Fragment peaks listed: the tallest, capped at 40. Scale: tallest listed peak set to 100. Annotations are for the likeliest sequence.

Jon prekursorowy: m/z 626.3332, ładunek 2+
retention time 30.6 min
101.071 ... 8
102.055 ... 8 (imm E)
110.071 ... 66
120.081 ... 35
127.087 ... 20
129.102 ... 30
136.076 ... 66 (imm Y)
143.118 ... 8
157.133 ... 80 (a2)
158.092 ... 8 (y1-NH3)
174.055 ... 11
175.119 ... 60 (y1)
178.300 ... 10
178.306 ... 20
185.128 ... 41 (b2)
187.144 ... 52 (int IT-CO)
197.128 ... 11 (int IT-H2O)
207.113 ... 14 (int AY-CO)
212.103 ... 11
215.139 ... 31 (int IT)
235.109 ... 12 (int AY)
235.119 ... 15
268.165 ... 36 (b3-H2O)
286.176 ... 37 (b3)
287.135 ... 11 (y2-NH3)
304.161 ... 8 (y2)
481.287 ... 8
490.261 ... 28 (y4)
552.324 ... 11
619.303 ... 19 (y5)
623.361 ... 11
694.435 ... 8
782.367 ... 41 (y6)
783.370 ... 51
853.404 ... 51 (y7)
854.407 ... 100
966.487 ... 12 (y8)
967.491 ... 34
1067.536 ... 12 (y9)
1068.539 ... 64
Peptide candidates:
#1 AITLAYESVER: 0.99
Modifications: none
Calculated mass: 1250.6507 Da
Error: +0.9 ppm
Bond coverage: 8 of 10
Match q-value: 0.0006
Order not shown by the fragments: A1-I2, S8-V9

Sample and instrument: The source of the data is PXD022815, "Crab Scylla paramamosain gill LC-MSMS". Origin (species): Scylla paramamosain. Protease used: trypsin. The fragmentation method was HCD, and the measurements were made on Orbitrap Fusion Lumos.